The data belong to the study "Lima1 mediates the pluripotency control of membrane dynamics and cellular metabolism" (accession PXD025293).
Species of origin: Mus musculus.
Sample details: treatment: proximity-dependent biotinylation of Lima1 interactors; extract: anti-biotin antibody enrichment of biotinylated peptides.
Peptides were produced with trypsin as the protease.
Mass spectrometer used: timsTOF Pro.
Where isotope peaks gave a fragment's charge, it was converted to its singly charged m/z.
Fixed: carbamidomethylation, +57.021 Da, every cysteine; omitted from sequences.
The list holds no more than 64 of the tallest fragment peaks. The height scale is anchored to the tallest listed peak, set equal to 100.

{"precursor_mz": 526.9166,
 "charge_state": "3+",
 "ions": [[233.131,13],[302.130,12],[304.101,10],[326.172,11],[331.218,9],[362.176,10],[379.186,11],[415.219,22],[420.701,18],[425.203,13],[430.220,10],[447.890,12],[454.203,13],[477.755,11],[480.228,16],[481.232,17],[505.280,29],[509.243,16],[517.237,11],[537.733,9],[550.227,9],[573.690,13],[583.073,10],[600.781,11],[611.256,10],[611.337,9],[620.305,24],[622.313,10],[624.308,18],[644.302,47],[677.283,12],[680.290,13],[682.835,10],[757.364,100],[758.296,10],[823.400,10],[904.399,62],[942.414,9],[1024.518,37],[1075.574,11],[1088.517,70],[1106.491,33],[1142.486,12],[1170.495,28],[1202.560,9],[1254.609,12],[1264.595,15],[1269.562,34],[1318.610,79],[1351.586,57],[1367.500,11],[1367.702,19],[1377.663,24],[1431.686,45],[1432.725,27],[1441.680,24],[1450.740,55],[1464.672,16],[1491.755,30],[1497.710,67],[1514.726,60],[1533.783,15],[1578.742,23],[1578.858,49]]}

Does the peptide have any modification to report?
Yes, record oxidation on M1 and oxidation on M7.

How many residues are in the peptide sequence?
13 residues.

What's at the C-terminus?
Lysine [K].

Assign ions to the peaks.
757.364	y6
1318.610	y11
1088.517	y9
904.399	y7
1431.686	y12
1024.518	y9-CH4SO
1269.562	b11-CH4SO
505.280	y4
1170.495	b10-CH4SO
620.305	y5
415.219	int LTEA
1367.702	y12-CH4SO
509.243	y8^2+
233.131	a2
1254.609	y11-CH4SO
379.186	y6^2+
362.176	b3
537.733	b9^2+
611.337	b6-CH4SO

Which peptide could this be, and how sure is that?
M[Oxidation]LTEAIM[Oxidation]HDCVVK
Confidence: very high

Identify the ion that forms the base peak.
Peak m/z 757.364 -> y6: the last 6 residues (HDCVVK), charge 1+.

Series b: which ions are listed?
b3 and b9.

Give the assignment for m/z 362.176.
The ion b3 gives the peak at m/z 362.176; it corresponds to the first 3 residues (MLT), charge 1+.

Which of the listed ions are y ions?
y4, y5, y6, y7, y8, y9, y11 and y12.